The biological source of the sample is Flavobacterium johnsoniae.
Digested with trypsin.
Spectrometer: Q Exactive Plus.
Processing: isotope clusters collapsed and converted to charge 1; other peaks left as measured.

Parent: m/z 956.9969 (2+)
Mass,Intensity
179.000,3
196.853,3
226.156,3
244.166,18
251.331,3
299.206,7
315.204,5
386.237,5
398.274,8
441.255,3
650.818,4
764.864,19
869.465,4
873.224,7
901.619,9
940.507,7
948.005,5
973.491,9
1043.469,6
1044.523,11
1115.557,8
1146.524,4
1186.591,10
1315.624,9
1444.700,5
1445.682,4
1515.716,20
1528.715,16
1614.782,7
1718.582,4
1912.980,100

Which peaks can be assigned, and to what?
226.156 y2-H2O, 244.166 y2, 299.206 b3, 315.204 y3, 386.237 y4, 398.274 b4, 869.465 b9, 940.507 b10, 948.005 precursor-H2O 2+, 973.491 y9, 1044.523 y10, 1115.557 y11, 1186.591 y12, 1315.624 y13, 1444.700 y14, 1515.716 y15, 1614.782 y16, 1912.980 precursor

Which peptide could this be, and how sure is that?
KAVVAEEAAATEEVEAAPK
Estimated confidence: secure, 99%
Alternative assignments: none

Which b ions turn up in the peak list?
b3, b4, b9 and b10.

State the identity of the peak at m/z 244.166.
The peak at m/z 244.166 is assigned to y2, which represents the last 2 residues (PK), charge 1+.